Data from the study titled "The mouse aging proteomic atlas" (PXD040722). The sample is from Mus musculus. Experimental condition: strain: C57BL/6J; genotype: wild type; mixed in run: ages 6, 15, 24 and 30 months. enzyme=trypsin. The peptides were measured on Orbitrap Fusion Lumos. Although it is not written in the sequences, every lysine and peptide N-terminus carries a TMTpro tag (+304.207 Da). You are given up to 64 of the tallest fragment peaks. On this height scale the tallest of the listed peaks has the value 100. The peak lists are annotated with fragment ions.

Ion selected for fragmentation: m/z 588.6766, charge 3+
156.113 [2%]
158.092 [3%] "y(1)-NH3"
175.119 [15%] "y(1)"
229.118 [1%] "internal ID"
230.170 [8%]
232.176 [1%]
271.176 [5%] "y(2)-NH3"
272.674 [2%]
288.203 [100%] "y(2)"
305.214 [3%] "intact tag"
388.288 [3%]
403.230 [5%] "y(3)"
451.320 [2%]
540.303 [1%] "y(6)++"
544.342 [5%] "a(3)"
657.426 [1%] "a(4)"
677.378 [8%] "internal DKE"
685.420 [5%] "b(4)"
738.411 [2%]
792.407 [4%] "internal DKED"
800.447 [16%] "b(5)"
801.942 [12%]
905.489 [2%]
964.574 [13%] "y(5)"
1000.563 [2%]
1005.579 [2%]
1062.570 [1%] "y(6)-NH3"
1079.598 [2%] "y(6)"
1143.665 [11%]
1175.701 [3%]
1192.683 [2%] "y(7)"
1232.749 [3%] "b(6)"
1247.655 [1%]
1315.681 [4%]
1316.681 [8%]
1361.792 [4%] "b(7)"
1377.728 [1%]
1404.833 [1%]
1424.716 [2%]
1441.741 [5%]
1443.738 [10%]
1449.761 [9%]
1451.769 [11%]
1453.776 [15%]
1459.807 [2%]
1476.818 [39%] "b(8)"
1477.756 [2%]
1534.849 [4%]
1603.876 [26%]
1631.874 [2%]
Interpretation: D[-18.0106]GIIDKEDLR
Confidence in the match: high
Mods: dehydration on D1
Chemical formula: C65[13C]14H132N16[15N]4O24
Monoisotopic mass: 1763.0074 Da
Backbone bonds with an ion: 7 of 9
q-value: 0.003
Measured neutral mass: 1763.008 Da
Stretches of unproven order: D1-I3